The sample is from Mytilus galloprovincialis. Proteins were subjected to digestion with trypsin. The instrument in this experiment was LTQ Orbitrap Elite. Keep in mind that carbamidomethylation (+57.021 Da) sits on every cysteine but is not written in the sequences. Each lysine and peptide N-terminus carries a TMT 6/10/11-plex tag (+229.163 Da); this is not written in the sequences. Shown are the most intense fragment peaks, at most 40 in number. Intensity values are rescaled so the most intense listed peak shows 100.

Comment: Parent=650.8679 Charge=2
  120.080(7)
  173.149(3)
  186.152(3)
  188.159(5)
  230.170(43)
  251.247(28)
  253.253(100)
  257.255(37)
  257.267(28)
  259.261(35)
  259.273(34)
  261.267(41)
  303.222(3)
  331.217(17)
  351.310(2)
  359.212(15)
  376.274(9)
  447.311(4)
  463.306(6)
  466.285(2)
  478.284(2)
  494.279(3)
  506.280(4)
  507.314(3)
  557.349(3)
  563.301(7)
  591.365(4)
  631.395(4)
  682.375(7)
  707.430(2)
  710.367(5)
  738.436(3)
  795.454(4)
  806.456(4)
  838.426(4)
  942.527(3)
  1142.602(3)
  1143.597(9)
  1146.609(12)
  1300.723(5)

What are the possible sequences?
EFGFQSK
How sure: high, 99%

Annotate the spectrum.
376.274  y1+
463.306  y2+
591.365  y3+
738.436  y4+
795.454  y5+
942.527  y6+
359.212  b1+
506.280  b2+
563.301  b3+
710.367  b4+
838.426  b5+
331.217  a1+
478.284  a2+
682.375  a4+
1300.723  p+
120.080  immonium F
230.170  whole tag

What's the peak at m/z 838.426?
The signal at m/z 838.426 is annotated b5+: the first 5 residues (EFGFQ), charge 1+.

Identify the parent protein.
Eukaryotic translation initiation factor 3 subunit E (MGAL_10B018328, A0A8B6E095), residues 121 to 127.

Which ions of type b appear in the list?
b1, b2, b3, b4 and b5.

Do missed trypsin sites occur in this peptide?
None present.